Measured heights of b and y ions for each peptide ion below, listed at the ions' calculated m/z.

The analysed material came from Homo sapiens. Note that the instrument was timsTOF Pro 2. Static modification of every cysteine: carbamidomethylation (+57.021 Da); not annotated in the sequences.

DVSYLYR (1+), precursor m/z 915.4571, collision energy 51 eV
465.1980=100 [b4] 614.3297=49 [y4]
701.3617=21 [y5] 741.3454=91 [b6]
800.4301=42 [y6]

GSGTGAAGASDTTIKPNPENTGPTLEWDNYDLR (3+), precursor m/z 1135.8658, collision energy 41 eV
288.2030=25 [y2] 360.1514=30 [b5]
403.2299=46 [y3] 431.1885=85 [b6]
502.2256=52 [b7] 559.2471=36 [b8]
566.2933=17 [y4] 612.2882=44 [y9^2+]
630.2842=95 [b9] 680.3362=52 [y5]
711.3384=62 [y11^2+] 717.3162=28 [b10]
739.8492=41 [y12^2+] 790.3730=37 [y13^2+]
795.3632=25 [y6] 832.3431=21 [b11]
856.9080=32 [b19^2+] 913.9294=62 [b20^2+]
933.3908=24 [b12] 960.4421=42 [y16^2+]
964.4532=42 [b21^2+] 981.4424=36 [y7]
992.9640=44 [b22^2+] 1034.4385=19 [b13]
1065.9900=35 [y18^2+] 1092.0142=100 [b24^2+]
1110.4851=4 [y8] 1130.0375=30 [y19^2+]
1147.5226=15 [b14] 1148.5563=23 [b25^2+]
1213.0775=65 [b26^2+] 1223.5691=17 [y9]
1237.1034=29 [y21^2+] 1275.6176=27 [b15]
1287.6272=25 [y22^2+] 1306.1172=76 [b27^2+]
1345.1406=49 [y23^2+] 1388.6566=49 [y24^2+]
1421.6696=33 [y11] 1424.1752=43 [y25^2+]
1452.6859=37 [y26^2+] 1478.6910=25 [y12]
1559.6973=20 [b31^2+]

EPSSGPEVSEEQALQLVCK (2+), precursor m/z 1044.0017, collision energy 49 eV
307.1435=38 [y2] 458.1881=43 [b5]
519.2960=94 [y4] 647.3545=68 [y5]
684.2835=8 [b7] 760.4386=88 [y6]
831.4757=66 [y7] 870.3840=78 [b9]
959.5342=100 [y8] 999.4266=58 [b10]
1088.5769=81 [y9] 1304.6515=85 [y11]

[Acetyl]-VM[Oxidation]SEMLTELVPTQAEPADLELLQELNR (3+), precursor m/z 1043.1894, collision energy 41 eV
659.3471=75 [y5] 705.8830=100 [y12^2+]
772.4312=66 [y6] 969.0024=84 [y17^2+]
1014.5579=76 [y8] 1127.6418=19 [y9]
1410.7587=32 [y12]

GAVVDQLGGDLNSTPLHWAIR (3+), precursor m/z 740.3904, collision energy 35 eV
327.2027=69 [b4] 341.6928=69 [y5^2+]
359.2401=37 [y3] 442.2296=41 [b5]
545.3195=76 [y4] 597.8226=92 [y10^2+]
654.3646=82 [y11^2+] 682.3784=56 [y5]
683.3723=55 [b7] 711.8781=42 [y12^2+]
740.3888=56 [y13^2+] 740.3937=82 [b8]
768.8995=78 [y14^2+] 825.4415=70 [y15^2+]
889.4708=100 [y16^2+] 892.5152=64 [y7]
946.9843=66 [y17^2+] 993.5629=6 [y8]
996.5185=96 [y18^2+] 1046.0527=93 [y19^2+]
1080.5948=24 [y9] 1081.5713=58 [y20^2+]
1194.6378=41 [y10] 1307.7219=60 [y11]

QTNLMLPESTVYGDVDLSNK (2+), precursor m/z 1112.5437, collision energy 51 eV
457.2405=51 [b4] 461.2718=54 [y4]
576.2988=49 [y5] 675.3672=54 [y6]
701.3651=13 [b6] 790.3941=70 [y7]
798.4178=33 [b7] 847.4156=50 [y8]
1115.5402=100 [b10] 1523.7224=31 [y14]

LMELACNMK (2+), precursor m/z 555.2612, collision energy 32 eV
245.1318=22 [b2] 374.1744=51 [b3]
392.1962=30 [y3] 487.2585=27 [b4]
552.2269=33 [y4] 623.2640=56 [y5]
736.3480=100 [y6] 865.3906=79 [y7]
996.4311=24 [y8]

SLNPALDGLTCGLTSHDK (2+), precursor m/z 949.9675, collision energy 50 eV
315.1663=85 [b3] 399.1987=81 [y3]
412.2191=76 [b4] 483.2562=83 [b5]
486.2307=66 [y4] 587.2784=90 [y5]
596.3402=66 [b6] 700.3624=60 [y6]
711.3672=41 [b7] 757.3839=100 [y7]
768.3887=41 [b8] 917.4146=22 [y8]
1018.4622=87 [y9] 1131.5463=48 [y10]
1188.5677=54 [y11] 1303.5947=43 [y12]
1416.6787=55 [y13] 1584.7687=31 [y15]